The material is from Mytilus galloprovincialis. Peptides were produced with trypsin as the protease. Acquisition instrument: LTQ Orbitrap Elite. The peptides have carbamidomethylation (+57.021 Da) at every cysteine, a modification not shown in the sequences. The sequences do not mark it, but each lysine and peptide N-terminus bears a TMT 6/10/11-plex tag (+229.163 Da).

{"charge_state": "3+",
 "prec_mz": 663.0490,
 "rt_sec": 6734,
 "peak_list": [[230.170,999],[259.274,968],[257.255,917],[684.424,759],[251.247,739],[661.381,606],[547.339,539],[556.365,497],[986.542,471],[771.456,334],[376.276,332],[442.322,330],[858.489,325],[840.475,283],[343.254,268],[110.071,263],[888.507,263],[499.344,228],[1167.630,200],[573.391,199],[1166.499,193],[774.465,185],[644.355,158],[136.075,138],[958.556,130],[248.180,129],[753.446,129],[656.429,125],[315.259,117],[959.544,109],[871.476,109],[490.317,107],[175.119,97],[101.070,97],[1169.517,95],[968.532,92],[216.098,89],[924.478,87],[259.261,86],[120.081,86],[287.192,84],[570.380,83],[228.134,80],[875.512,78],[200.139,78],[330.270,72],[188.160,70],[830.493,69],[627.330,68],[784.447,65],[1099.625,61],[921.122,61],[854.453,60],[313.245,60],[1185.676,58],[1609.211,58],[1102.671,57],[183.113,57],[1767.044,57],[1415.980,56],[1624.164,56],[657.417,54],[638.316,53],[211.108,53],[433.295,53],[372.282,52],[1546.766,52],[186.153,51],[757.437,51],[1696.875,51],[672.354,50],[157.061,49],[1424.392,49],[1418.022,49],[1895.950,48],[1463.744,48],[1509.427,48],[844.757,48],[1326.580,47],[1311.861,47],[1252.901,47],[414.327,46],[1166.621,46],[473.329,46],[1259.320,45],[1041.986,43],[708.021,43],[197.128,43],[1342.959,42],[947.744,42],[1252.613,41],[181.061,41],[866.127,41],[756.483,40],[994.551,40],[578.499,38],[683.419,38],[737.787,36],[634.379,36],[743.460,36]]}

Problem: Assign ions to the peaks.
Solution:
| m/z | ion |
|---|---|
| 101.070 | Imm-Q |
| 200.139 | int(LN-28) |
| 216.098 | int(QS) |
| 228.134 | int(LN) |
| 230.170 | intact tag |
| 315.259 | a1 |
| 343.254 | b1 |
| 376.276 | y1 |
| 414.327 | a2 |
| 442.322 | b2 |
| 490.317 | y2 |
| 499.344 | b3 |
| 547.339 | y3 |
| 556.365 | b4 |
| 644.355 | y4-17 |
| 656.429 | a5 |
| 661.381 | y4 |
| 684.424 | b5 |
| 743.460 | a6 |
| 753.446 | b6-18 |
| 757.437 | y5-17 |
| 771.456 | b6 |
| 774.465 | y5 |
| 830.493 | a7 |
| 840.475 | b7-18 |
| 858.489 | b7 |
| 871.476 | y6-17 |
| 888.507 | y6 |
| 958.556 | a8 |
| 968.532 | b8-18 |
| 986.542 | b8 |
| 1099.625 | b9 |

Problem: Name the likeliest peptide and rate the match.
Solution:
1) IVGGQSSQLNLNGNK [confident, 99%]

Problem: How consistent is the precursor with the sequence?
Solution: The calculated m/z equals 663.0494; accordingly, the error equals -0.6 ppm.

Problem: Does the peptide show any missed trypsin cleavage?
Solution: Zero.

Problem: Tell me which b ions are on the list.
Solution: b1, b2, b3, b4, b5, b6, b7, b8 and b9.

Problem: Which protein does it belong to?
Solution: Hemicentin (MGAL_10B052986, A0A8B6GHQ6), residues 3625 to 3639 (not unique: other genes encoding it, 1).